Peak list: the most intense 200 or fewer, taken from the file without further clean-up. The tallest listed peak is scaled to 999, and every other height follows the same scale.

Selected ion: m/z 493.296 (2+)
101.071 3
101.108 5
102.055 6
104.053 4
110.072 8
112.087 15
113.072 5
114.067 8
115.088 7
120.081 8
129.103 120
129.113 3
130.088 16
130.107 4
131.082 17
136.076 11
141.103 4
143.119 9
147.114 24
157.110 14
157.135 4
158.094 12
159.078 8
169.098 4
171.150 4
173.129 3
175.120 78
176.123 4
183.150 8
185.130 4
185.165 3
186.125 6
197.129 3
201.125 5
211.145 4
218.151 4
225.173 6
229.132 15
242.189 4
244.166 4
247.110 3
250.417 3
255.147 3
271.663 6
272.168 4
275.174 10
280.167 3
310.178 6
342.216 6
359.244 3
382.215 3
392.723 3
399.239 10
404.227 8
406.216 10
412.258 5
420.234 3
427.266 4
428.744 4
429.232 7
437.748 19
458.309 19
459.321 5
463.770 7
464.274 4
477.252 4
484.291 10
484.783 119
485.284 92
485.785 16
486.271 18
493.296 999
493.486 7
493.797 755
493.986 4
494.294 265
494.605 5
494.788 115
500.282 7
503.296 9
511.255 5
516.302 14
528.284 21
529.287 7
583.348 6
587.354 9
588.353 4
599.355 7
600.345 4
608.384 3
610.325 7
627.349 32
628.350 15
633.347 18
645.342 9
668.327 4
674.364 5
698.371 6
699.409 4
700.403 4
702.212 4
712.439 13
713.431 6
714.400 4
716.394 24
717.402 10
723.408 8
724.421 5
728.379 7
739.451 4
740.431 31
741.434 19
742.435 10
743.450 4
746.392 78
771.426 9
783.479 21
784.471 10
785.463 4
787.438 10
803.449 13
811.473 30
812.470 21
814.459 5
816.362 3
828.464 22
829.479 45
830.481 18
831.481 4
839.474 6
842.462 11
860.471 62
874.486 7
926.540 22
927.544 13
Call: RIEEVLAR (prob. 99%)
Formula: C42H76N14O13 | Backbone bonds with an ion: 7 of 7 | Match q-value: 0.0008 | From protein: tRNA (guanosine(18)-2'-O)-methyltransferase (trmH, A0A4P6I217) | Order taken from the database: none
Explained peaks:
493.296 → p^2+
493.797 → p^2+ 13C
484.783 → p-17^2+
485.284 → p-17^2+ 13C
175.120 → y_1
829.479 → y_7
627.349 → b_5
740.431 → b_6
811.473 → b_7
716.394 → y_6
528.284 → b_4
812.470 → b_7 13C
783.479 → a_7
458.309 → y_4
741.434 → b_6 13C
830.481 → y_7 13C
485.785 → p-17^2+ 13C2
628.350 → b_5 13C
229.132 → y_2-17
112.087 → imm(R-17)
157.110 → y_1-18
712.439 → a_6
158.094 → y_1-17
484.291 → p-18^2+
399.239 → b_3
717.402 → y_6 13C
742.435 → b_6 13C2
587.354 → y_5
723.408 → b_6-17
599.355 → a_5
610.325 → b_5-17
500.282 → a_4
529.287 → b_4 13C
102.055 → imm(E)
342.216 → y_3-17
511.255 → b_4-17
588.353 → y_5 13C
176.123 → y_1 13C
831.481 → y_7 13C2
129.113 → a_1
382.215 → b_3-17
359.244 → y_3

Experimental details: Recorded for this sample: material: cells; genotype: wild type; treatment: electron donor: methanol; dose: 20 mM; medium: sulfate basal medium with cobalt and vitamin B12; time: mid-exponential phase. The protease used was trypsin. The mass spectrometer used was Orbitrap Exploris 480, with HCD as the fragmentation method.